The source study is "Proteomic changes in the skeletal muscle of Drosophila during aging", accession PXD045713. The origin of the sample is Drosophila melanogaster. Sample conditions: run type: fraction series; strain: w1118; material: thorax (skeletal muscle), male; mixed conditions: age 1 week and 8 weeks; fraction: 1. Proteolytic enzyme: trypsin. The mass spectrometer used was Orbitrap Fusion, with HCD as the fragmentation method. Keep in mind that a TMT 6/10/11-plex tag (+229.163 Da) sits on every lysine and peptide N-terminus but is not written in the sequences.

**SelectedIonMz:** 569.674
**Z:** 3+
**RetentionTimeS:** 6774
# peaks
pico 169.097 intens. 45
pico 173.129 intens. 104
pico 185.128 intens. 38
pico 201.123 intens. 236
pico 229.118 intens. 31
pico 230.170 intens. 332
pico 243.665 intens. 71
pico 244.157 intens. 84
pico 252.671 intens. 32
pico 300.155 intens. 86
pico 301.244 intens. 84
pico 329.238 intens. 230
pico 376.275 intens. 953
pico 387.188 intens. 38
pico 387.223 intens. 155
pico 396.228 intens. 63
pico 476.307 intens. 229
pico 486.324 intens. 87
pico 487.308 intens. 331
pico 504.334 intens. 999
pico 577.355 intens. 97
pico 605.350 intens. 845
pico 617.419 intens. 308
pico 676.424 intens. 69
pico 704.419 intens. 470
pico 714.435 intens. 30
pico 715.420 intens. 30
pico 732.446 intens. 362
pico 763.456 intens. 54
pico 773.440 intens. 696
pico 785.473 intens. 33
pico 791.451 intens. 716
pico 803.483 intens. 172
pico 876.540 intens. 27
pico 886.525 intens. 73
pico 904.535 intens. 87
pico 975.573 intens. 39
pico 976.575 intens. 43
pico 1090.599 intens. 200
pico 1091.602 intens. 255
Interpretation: VFEVSLADLQK (confidence 0.99)
PTMs: only the fixed ones; Formula: C73[13C]8H133N15[15N]2O22; Matched intensity: 96%; Backbone bonds with an ion: 10 of 10; Protein match: Small ribosomal subunit protein eS1 (RpS3A, P55830); Order taken from the database: none
Assignments: 504.334 [y(2)], 376.275 [y(1)], 605.350 [b(3)], 791.451 [b(5)], 773.440 [b(5)-H2O], 704.419 [b(4)], 732.446 [y(4)], 230.170 [intact tag], 487.308 [y(2)-NH3], 617.419 [y(3)], 1091.602 [b(8) iso1], 201.123 [int(SL)], 329.238 [b(1)], 476.307 [b(2)], 1090.599 [b(8)], 803.483 [y(5)], 173.129 [int(SL-CO)], 577.355 [a(3)], 486.324 [y(2)-H2O], 904.535 [b(6)], 300.155 [int(LAD)], 244.157 [y(2)-NH3^2+], 301.244 [a(1)], 886.525 [b(6)-H2O], 676.424 [a(4)], 763.456 [a(5)], 976.575 [b(7) iso1], 975.573 [b(7)], 185.128 [int(LA)], 387.188 [int(SLAD)], 785.473 [y(5)-H2O], 252.671 [y(2)^2+], 229.118 [int(EV)], 715.420 [y(4)-NH3], 714.435 [y(4)-H2O], 876.540 [a(6)]